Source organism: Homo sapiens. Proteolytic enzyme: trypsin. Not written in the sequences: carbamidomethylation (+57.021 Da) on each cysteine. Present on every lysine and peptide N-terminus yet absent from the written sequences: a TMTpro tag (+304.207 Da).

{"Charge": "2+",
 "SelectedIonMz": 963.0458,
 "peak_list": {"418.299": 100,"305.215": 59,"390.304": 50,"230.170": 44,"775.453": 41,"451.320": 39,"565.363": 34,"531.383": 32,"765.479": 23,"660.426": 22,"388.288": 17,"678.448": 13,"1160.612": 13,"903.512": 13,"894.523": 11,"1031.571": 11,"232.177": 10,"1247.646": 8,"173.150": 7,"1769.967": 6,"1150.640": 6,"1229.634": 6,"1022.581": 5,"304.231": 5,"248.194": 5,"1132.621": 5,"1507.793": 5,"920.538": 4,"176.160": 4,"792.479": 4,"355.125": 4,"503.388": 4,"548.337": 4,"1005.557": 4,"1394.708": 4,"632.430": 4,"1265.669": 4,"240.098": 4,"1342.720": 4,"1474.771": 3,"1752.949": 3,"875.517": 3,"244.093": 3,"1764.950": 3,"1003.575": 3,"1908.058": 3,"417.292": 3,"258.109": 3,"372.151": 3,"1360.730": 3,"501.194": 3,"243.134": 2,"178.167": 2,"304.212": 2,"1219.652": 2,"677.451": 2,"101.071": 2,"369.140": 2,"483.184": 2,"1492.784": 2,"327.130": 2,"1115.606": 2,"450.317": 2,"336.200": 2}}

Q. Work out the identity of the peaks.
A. 451.320: y1+ | 565.363: y2+ | 678.448: y3+ | 765.479: y4+ | 894.523: y5+ | 1022.581: y6+ | 1150.640: y7+ | 1265.669: y8+ | 1394.708: y9+ | 1507.793: y10+ | 418.299: b1+ | 531.383: b2+ | 660.426: b3+ | 775.453: b4+ | 903.512: b5+ | 1031.571: b6+ | 1160.612: b7+ | 1247.646: b8+ | 1360.730: b9+ | 1474.771: b10+ | 548.337: y2-NH3+ | 1005.557: y6-NH3+ | 1132.621: y7-H2O+ | 1229.634: b8-H2O+ | 1342.720: b9-H2O+ | 390.304: a1+ | 503.388: a2+ | 632.430: a3+ | 875.517: a5+ | 1003.575: a6+ | 1219.652: a8+ | 240.098: int(QE-H2O) | 243.134: int(IE) | 244.093: int(DQ) | 258.109: int(QE) | 372.151: int(DQQ) | 501.194: int(EDQQ) | 101.071: imm(Q) | 305.215: cleaved tag

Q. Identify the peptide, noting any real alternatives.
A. IIEDQQESLNK, probability 99%

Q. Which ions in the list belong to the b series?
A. b1, b2, b3, b4, b5, b6, b7, b8, b9 and b10.